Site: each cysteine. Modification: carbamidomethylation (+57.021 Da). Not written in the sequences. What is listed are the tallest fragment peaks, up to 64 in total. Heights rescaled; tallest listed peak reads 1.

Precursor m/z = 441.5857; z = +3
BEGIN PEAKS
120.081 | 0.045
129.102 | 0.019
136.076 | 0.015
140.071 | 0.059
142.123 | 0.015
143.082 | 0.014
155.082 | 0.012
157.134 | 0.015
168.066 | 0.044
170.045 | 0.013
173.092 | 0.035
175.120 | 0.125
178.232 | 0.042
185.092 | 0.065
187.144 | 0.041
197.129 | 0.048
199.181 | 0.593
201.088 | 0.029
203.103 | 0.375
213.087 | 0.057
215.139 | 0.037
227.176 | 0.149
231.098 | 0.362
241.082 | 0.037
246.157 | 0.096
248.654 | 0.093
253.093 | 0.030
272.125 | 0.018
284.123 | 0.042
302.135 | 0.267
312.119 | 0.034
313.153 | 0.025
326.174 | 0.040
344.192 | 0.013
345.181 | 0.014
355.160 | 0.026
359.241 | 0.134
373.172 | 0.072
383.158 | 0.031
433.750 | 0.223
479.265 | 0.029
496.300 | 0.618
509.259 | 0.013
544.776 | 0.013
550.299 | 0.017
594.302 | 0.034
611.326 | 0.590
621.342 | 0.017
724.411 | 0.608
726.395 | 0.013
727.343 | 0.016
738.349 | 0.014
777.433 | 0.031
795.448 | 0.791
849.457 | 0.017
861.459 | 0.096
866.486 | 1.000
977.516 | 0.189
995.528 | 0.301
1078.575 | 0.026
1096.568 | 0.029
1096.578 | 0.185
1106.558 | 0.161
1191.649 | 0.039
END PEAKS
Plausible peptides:
* LLTEAALDHLAR, probability 0.99
Precursor mass error: -0.1 ppm | Explained intensity: 88% | Cleavages seen: 10 of 11 | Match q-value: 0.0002
Assigned peaks: 175.120 -> y1, 246.157 -> y2, 359.241 -> y3, 496.300 -> y4, 248.654 -> y4^2, 611.326 -> y5, 724.411 -> y6, 795.448 -> y7, 866.486 -> y8, 433.750 -> y8^2, 995.528 -> y9, 1096.578 -> y10, 227.176 -> b2, 594.302 -> y5-NH3, 777.433 -> y7-H2O, 849.457 -> y8-NH3, 977.516 -> y9-H2O, 1078.575 -> y10-H2O, 1191.649 -> y11-H2O, 199.181 -> a2, 143.082 -> int AA, 173.092 -> int EA-CO, 187.144 -> int LT-CO, 197.129 -> int LT-H2O, 201.088 -> int EA, 203.103 -> int TE-CO, 213.087 -> int TE-H2O, 215.139 -> int LT, 231.098 -> int TE, 253.093 -> int DH, 272.125 -> int EAA, 284.123 -> int TEA-H2O, 302.135 -> int TEA, 373.172 -> int TEAA, 479.265 -> int LDHL

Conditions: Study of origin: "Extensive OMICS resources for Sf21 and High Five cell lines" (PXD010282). Organisms in this study: Spodoptera frugiperda and Trichoplusia ni. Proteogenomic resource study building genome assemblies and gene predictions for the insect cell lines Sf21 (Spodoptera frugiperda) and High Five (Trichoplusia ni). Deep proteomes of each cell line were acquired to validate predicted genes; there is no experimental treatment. Conditions of this sample: strain: High Five; material: cells; extract: tryptic peptides, high pH reversed-phase prefractionated; method: MaxQuant Andromeda peak list, HCD FTMS. Proteins were proteolysed with trypsin. These are deconvoluted peaks, so an ion of higher charge, the precursor included, can appear at its 1+ m/z.